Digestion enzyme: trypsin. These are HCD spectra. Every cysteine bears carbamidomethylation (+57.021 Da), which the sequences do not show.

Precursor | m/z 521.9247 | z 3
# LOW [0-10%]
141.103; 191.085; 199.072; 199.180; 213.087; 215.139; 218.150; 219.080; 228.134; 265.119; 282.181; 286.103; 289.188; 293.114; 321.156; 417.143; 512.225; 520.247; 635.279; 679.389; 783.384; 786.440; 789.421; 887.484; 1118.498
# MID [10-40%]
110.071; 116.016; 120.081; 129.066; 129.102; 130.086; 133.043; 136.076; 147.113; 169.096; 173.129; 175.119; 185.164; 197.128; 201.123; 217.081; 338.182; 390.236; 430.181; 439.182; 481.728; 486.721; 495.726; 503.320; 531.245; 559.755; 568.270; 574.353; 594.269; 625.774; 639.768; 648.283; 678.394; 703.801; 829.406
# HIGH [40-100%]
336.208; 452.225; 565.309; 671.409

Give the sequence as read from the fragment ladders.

Precursor (3+) at m/z 521.9247: neutral mass 1562.752 Da.

y series, C-terminal end first, starting from the mass of water plus a proton (19.018):
y1 147.113: +128.095 = K
y2 218.150: +71.037 = A
y3 289.188: +71.038 = A
y4 390.236: +101.048 = T
y5 503.320: +113.084 = L/I
y6 574.353: +71.033 = A
y7 671.409: +97.056 = P
y8 786.440: +115.031 = D
y9 887.484: +101.044 = T
Intact peptide (MH+) less the final y ion: 676.28 = unidentified residues

So far the sequence reads [676.28]TDPALTAAK, with masses in place of the unread parts. L stands for leucine or isoleucine, which have the same mass.

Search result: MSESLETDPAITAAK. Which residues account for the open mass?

Gap 676.28 -> MSESLE (676.274)
The peptide's calculated mass is 1562.750 Da.

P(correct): 99%
Peaks accounted for:
565.31,y11(2+)
671.41,y7
336.21,y7(2+)
129.10,y1-H2O
147.11,y1
574.35,y6
390.24,y4
503.32,y5
130.09,y1-NH3
201.12,y2-NH3
218.15,y2
786.44,y8
887.48,y9
219.08,b2
289.19,y3
417.14,b4-H2O
282.18,internal PAI
191.09,a2